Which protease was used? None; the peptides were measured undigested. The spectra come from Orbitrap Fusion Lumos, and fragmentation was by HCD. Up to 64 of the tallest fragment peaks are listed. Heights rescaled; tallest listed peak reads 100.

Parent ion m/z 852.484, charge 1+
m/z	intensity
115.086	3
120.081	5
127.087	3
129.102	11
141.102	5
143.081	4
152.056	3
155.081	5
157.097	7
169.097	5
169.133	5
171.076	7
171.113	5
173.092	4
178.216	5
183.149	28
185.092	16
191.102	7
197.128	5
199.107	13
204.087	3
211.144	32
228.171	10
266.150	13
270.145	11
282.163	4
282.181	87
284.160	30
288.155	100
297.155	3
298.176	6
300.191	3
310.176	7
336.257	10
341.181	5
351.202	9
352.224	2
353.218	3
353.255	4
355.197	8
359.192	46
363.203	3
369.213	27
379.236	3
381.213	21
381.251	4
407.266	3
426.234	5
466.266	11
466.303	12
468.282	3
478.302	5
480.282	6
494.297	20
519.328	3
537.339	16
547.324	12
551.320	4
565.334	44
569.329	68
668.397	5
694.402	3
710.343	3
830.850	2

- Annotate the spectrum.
  191.102: y2+, 288.155: y3+, 359.192: y4+, 569.329: y6+, 668.397: y7+, 185.092: b2+, 284.160: b3+, 381.213: b4+, 494.297: b5+, 565.334: b6+, 173.092: y2-H2O+, 270.145: y3-H2O+, 341.181: y4-H2O+, 551.320: y6-H2O+, 363.203: b4-H2O+, 547.324: b6-H2O+, 157.097: a2+, 353.218: a4+, 466.303: a5+, 537.339: a6+, 141.102: AP-CO internal, 169.097: AP internal, 169.133: PV-CO internal, 171.113: PT-CO internal, 183.149: PI-CO internal, 197.128: PV internal, 199.107: PT internal, 211.144: PI internal, 282.181: PIA internal, 379.236: PIAP internal, 381.251: VPIA internal, 407.266: PVPI internal, 478.302: PVPIA internal, 480.282: PIAPT internal

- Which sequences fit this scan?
  SPVPIAPTA
Estimated probability: 0.99
Not ruled out: n/a

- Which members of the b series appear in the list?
  b2, b3, b4, b5 and b6.

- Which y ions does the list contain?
  y2, y3, y4, y6 and y7.

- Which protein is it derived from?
  Eukaryotic translation initiation factor 4 gamma 1 (EIF4G1, Q04637), residues 390 to 398.

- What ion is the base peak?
  m/z 288.155 is assigned as y3+, that is, the last 3 residues (PTA), charge 1+.